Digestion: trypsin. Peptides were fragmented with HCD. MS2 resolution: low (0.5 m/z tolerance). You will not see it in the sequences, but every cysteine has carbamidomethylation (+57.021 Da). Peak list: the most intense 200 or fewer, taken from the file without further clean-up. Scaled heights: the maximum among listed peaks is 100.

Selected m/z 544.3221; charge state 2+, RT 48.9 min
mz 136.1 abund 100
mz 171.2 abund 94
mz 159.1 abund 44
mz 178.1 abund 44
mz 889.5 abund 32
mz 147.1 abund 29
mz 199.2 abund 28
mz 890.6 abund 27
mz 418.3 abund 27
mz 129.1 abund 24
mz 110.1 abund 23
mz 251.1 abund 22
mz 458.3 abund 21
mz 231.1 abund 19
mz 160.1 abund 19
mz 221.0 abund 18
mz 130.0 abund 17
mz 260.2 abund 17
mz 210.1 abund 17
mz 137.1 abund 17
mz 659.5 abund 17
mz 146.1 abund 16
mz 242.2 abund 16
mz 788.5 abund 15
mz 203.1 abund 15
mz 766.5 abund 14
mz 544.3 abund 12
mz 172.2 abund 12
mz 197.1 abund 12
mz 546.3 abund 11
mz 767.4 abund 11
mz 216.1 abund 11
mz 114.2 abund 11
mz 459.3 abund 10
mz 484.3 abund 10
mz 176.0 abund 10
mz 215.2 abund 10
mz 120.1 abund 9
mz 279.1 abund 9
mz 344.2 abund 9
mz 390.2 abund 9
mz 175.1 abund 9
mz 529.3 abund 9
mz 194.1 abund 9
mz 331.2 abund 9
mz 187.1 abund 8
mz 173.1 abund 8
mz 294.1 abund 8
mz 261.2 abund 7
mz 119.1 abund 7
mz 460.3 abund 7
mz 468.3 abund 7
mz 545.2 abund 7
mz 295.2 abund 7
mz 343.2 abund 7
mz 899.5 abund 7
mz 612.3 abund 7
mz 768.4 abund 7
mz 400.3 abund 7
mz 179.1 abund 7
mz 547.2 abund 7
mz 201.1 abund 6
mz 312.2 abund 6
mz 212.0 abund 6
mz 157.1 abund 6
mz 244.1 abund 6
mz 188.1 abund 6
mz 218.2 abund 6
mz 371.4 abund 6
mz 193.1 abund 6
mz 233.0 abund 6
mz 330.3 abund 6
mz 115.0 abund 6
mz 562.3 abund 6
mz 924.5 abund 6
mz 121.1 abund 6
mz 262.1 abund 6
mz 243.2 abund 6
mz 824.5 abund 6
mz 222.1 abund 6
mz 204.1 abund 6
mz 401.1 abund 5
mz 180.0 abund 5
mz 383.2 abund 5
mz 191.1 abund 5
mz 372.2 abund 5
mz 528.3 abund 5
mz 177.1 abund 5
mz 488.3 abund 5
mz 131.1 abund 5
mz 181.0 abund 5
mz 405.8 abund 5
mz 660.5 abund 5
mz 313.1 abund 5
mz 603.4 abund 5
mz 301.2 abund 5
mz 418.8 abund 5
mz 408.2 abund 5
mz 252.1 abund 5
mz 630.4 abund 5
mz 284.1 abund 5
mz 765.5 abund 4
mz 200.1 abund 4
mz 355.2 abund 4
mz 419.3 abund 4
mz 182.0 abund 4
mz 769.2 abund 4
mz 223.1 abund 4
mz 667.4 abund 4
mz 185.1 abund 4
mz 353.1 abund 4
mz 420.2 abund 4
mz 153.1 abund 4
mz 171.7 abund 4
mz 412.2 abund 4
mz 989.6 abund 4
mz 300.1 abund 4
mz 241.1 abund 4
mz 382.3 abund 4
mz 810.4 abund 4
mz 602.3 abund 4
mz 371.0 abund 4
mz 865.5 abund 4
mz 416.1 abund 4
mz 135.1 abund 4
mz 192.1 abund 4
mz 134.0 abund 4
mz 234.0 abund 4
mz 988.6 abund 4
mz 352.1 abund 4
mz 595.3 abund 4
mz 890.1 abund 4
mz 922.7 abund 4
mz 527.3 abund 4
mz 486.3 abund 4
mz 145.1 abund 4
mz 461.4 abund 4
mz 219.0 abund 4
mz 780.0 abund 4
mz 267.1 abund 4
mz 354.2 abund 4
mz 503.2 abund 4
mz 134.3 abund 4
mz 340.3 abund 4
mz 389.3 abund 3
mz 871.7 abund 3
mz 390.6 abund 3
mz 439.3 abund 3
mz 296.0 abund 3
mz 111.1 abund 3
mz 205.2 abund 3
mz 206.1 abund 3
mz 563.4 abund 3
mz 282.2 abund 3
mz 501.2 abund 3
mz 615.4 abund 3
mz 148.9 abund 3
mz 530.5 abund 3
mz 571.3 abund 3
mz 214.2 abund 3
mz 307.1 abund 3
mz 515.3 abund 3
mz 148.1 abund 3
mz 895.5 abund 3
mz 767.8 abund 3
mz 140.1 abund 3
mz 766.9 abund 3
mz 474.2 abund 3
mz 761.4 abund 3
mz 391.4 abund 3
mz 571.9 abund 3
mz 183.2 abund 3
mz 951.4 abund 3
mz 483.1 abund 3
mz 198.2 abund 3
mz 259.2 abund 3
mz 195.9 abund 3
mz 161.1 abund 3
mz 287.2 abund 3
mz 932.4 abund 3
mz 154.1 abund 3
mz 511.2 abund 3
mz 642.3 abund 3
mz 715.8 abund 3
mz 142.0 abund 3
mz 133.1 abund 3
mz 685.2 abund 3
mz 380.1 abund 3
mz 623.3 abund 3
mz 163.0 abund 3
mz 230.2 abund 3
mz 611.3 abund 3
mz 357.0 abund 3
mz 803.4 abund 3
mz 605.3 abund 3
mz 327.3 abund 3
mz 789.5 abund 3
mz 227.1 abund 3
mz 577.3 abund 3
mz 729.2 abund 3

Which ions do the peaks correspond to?
* 129.1 = y1-H2O
* 147.1 = y1
* 171.2 = a2
* 199.2 = b2
* 242.2 = y2-H2O
* 260.2 = y2
* 282.2 = b3-H2O
* 331.2 = y3
* 418.3 = y4
* 529.3 = y5-NH3
* 530.5 = y5-NH3 isotope
* 546.3 = y5
* 659.5 = y6
* 660.5 = y6 isotope
* 788.5 = y7
* 789.5 = y7 isotope
* 889.5 = y8
* 924.5 = b9-NH3
* 988.6 = y9

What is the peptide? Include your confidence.
VVTELQSALK - 99%

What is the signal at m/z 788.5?
The signal at m/z 788.5 corresponds to y7, namely the last 7 residues (ELQSALK), charge 1+.

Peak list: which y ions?
y1, y2, y3, y4, y5, y6, y7, y8 and y9.

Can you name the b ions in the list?
b2.

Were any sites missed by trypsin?
Zero missed sites.